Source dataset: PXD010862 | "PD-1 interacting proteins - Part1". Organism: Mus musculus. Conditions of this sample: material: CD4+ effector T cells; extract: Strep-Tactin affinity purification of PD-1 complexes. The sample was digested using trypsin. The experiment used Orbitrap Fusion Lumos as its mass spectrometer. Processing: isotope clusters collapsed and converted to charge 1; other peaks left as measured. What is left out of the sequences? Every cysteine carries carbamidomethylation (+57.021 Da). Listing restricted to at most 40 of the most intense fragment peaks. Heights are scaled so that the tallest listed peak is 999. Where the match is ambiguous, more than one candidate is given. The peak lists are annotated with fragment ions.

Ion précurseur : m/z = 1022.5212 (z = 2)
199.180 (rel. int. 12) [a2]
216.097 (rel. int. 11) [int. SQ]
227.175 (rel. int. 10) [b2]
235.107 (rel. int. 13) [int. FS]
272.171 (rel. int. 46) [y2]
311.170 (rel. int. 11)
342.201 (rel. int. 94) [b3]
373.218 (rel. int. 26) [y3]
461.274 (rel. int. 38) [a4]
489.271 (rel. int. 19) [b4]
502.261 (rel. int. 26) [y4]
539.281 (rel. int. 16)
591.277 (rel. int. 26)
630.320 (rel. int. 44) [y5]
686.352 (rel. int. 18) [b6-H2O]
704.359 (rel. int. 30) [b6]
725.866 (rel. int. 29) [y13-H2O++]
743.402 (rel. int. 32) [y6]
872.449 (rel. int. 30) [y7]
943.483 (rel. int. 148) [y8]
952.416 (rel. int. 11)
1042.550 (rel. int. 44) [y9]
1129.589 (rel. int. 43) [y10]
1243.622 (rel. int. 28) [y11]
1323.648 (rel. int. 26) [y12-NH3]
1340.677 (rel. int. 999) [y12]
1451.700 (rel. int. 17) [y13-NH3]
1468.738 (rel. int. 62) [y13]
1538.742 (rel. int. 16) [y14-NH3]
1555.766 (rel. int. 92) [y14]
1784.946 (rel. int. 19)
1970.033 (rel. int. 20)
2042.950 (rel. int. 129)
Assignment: LLDFSQPNSVAELQETPR (0.99)
Modifications: none
Precursor error: +0.3 ppm
Explained intensity: 89%
Backbone bonds with an ion: 15 of 17
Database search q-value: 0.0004